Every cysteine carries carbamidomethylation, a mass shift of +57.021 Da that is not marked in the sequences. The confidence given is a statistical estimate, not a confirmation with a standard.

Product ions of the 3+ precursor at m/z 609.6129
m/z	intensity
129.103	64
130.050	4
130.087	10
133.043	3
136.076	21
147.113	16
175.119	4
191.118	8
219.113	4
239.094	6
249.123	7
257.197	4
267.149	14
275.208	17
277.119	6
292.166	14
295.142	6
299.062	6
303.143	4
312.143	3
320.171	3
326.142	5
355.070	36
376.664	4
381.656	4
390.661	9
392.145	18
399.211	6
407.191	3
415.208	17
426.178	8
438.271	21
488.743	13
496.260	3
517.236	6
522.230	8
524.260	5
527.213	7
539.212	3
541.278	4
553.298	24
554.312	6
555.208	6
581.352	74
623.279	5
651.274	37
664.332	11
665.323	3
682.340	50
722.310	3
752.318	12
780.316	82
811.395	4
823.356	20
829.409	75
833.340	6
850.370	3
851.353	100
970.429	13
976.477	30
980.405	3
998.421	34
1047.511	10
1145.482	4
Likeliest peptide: YRDSEEAFFEDYKK
Assignment confidence: 99%
Elemental formula: C83H115N19O28; Monoisotopic mass: 1825.8159 Da; Error: +0.5 ppm; Cleavages seen: 11 of 13; Precursor neutral mass: 1825.817 Da; Order not fixed by the main ion series: Y1-R2, D3-S4
Peak annotations: 147.113 is y1, 275.208 is y2, 438.271 is y3, 553.298 is y4, 682.340 is y5, 829.409 is y6, 415.208 is y6++, 976.477 is y7, 488.743 is y7++, 1047.511 is y8, 524.260 is y8++, 320.171 is b2, 522.230 is b4, 651.274 is b5, 326.142 is b5++, 780.316 is b6, 390.661 is b6++, 851.353 is b7, 426.178 is b7++, 998.421 is b8, 1145.482 is b9, 129.103 is y1-H2O, 130.087 is y1-NH3, 257.197 is y2-H2O, 664.332 is y5-H2O, 811.395 is y6-H2O, 303.143 is b2-NH3, 381.656 is b6-H2O++, 833.340 is b7-H2O, 980.405 is b8-H2O, 623.279 is a5, 752.318 is a6, 823.356 is a7, 970.429 is a8, 191.118 is internal AF-CO, 219.113 is internal AF, 249.123 is internal FE-CO, 267.149 is internal FF-CO, 277.119 is internal FE, 292.166 is internal YK, 295.142 is internal FF, 392.145 is internal FED, 407.191 is internal DYK, 539.212 is internal FFED, 555.208 is internal FEDY, 136.076 is imm Y

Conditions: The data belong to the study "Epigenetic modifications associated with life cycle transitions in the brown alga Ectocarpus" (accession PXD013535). Biological source: Ectocarpus siliculosus. The proteins underwent trypsin digestion. The instrument in this experiment was Q Exactive HF-X; ions were fragmented by HCD.